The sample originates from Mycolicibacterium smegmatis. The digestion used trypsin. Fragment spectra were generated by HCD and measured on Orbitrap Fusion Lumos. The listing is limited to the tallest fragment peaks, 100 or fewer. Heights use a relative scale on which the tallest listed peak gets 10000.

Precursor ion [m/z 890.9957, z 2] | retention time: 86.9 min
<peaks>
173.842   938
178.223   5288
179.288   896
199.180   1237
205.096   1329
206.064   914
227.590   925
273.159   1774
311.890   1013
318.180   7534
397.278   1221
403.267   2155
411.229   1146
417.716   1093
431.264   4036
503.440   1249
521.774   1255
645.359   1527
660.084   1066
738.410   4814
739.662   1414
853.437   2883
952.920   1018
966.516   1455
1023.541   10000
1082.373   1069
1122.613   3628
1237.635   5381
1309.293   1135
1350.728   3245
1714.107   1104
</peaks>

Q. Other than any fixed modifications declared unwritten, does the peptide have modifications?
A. The answer is no.

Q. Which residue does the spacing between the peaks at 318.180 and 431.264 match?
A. The match is leucine or isoleucine (L/I): gap 113.084, residue mass 113.084.

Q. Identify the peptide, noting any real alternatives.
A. LGFLLDVGLDYLSLSR
P(correct): 99%
Alternatives: none in contention

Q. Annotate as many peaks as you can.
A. y9 (1023.54) | b3 (318.18) | y11 (1237.64) | y6 (738.41) | b4 (431.26) | y10 (1122.61) | y12 (1350.73) | y7 (853.44) | a4 (403.27) | y8 (966.52) | int GF (205.10)

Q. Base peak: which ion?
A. What appears at m/z 1023.541 is y9, namely the last 9 residues (GLDYLSLSR), charge 1+.